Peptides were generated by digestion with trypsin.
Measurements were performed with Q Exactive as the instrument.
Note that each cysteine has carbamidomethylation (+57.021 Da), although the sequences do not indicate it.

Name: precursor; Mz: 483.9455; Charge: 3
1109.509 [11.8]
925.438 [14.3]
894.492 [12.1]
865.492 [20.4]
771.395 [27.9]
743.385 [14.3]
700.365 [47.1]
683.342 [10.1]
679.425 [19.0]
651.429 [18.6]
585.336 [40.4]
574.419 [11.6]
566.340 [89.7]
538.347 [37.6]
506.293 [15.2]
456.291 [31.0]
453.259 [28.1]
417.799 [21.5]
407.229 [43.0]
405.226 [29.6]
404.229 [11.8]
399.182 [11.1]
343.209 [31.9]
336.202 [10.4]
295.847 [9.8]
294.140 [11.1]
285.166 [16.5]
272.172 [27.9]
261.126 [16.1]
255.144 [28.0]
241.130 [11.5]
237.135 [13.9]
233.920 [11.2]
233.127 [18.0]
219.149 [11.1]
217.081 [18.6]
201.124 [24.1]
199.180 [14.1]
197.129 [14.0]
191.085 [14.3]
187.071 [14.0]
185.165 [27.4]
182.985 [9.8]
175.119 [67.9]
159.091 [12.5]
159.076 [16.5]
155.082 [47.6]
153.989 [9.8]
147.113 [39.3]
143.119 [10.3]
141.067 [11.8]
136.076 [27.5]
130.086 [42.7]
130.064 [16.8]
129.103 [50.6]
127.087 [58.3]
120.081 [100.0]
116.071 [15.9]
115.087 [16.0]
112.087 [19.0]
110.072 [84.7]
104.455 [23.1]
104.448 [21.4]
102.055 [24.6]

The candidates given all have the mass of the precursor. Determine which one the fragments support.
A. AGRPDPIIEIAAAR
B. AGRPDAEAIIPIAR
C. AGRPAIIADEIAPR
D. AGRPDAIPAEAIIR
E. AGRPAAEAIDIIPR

Option C.

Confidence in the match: 99%
Assignments:
Imm-E	102.055
Imm-R-NH3	112.087
y1+	175.119
y2-NH3+	255.144
y2+	272.172
b3+	285.166
y3+	343.209
b5+	453.259
y4+	456.291
a6+	538.347
b6+	566.340
y5+	585.336
a7+	651.429
b7+	679.425
y6-NH3+	683.342
y6+	700.365
y7+	771.395
b9+	865.492